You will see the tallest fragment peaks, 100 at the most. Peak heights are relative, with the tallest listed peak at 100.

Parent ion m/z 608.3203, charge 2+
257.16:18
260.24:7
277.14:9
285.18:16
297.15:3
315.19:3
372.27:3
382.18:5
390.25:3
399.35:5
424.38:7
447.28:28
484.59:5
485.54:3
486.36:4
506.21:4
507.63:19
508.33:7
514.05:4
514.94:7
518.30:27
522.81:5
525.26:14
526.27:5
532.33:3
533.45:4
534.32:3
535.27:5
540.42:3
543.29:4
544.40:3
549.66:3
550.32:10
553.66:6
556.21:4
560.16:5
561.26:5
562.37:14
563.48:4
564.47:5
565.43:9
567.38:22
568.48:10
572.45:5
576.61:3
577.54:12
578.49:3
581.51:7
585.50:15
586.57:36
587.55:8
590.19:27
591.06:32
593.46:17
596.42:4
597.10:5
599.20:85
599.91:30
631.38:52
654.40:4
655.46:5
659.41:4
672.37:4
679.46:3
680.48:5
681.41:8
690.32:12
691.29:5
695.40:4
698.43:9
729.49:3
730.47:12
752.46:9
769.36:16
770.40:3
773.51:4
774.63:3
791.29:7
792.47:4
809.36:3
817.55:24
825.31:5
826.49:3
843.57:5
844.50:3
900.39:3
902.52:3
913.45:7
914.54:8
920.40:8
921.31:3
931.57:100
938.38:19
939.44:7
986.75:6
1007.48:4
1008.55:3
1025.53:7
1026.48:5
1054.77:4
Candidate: [Carbamidomethyl]-NLNSVLAGNEK, 70%
Explained peaks: y3 = 390.25, y4 = 447.28, y5 = 518.30, y6 = 631.38, y7 = 730.47, y8 = 817.55, y9 = 931.57, b2 = 285.18, b4 = 486.36, b5 = 585.50, b6 = 698.43, b7 = 769.36, y3-H2O = 372.27, y9-NH3 = 914.54, b3-NH3 = 382.18, b5-H2O = 567.38, b6-H2O = 680.48, b6-NH3 = 681.41, b7-NH3 = 752.46, a2 = 257.16, precursor-H2O²⁺ = 599.20, b5-H2O 13C = 568.48, b7 13C = 770.40

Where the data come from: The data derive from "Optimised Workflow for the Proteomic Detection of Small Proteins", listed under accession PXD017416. The material is from Bacillus subtilis subsp. subtilis str. 168. Sample details: strain: 168 trp+; material: cells; extract: Lys-C digest; method: LTQ Orbitrap Elite, CID. The peptide ions were fragmented by CID. The fragment scans are low resolution (about ±0.5 m/z).